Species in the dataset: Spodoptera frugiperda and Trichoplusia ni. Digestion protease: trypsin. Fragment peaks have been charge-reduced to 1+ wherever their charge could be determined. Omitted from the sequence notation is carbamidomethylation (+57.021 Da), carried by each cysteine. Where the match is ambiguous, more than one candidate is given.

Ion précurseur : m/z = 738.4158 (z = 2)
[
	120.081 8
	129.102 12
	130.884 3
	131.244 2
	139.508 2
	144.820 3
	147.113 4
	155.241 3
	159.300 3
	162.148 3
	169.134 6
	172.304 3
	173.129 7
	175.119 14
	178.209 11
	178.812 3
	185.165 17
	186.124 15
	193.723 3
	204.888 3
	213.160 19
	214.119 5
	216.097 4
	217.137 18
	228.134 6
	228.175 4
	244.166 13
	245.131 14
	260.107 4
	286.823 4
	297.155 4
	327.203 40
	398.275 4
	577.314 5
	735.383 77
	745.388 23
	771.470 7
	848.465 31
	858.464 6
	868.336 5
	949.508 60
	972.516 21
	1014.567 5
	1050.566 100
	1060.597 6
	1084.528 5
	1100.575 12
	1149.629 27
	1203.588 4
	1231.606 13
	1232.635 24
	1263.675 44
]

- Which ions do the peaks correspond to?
  y1 +R at 175.12, y5 at 577.31, y7 +GT at 735.38, y8 +I at 848.47, y9 +T at 949.51, y10 +T at 1050.57, y11 +V at 1149.63, y12 +N at 1263.68, b2 +VL at 213.16, b3 +N at 327.20, a2 at 185.17, internal-NV-CO at 186.12, internal-NV at 214.12, internal-ML-CO at 217.14, internal-LN at 228.13, internal-ML at 245.13

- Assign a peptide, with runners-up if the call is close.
  * VLNVTTIGTSAMLR	almost certain

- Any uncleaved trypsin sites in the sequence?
  Missed cleavages: none.

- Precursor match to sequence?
  Taking 738.4162 as the calculated m/z, the error equals -0.5 ppm.